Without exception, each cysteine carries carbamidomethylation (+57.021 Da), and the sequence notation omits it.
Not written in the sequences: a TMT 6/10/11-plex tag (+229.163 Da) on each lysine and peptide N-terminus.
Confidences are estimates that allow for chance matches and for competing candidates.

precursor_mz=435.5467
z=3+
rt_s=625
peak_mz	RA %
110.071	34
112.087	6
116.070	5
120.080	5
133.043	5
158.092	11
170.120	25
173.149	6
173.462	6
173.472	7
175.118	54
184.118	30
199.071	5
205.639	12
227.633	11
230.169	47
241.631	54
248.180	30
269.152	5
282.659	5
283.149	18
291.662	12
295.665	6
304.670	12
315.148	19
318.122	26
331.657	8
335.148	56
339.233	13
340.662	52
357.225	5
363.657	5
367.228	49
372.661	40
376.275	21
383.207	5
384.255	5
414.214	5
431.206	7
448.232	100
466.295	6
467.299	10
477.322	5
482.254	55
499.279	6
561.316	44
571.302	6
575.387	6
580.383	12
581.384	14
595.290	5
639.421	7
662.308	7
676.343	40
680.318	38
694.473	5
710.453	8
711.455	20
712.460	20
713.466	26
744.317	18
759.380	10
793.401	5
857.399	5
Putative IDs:
1) HDM(+15.99)DLICR [confident]
PTMs: oxidation on M3
Formula: C50[13C]4H90N15[15N]O17S2
Theoretical neutral mass: 1303.6216 Da
Explained intensity: 65%
Bonds covered: 7 of 7
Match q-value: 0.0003
From protein: Serine/threonine-protein phosphatase (CTHT_0069360, G0SHA9)
Species: Chaetomium thermophilum
Observed mass: 1303.618 Da
Residues whose order the peaks leave open: none
Fragment matches: immonium H = 110.071, immonium R-NH3 = 112.087, immonium C(cam) = 133.043, y1-NH3 = 158.092, y1 = 175.118, b1^2 = 184.118, whole tag = 230.169, b2^2 = 241.631, b3^2 = 315.148, y2-NH3 = 318.122, y2 = 335.148, a1 = 339.233, b4-H2O^2 = 363.657, b1 = 367.228, b4^2 = 372.661, precursor-CH4SO^3 = 414.214, y3-NH3 = 431.206, y3 = 448.232, b2 = 482.254, y4 = 561.316, y5 = 676.343, b4-CH4SO = 680.318, b4 = 744.317, y6-CH4SO = 759.380, b5-CH4SO = 793.401, b5 = 857.399

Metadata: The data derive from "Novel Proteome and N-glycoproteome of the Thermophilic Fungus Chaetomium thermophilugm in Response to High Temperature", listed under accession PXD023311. The material is from Thermochaetoides thermophila. Sample conditions: strain: CGMCC 3.17990; material: mycelium; medium: CCM medium; time: 3 days growth; temperature: 30, 50 and 55 °C mixed in one TMT set; fraction: 11. Protein cleavage by trypsin. For these measurements the instrument was Q Exactive Plus and fragmentation was done by HCD.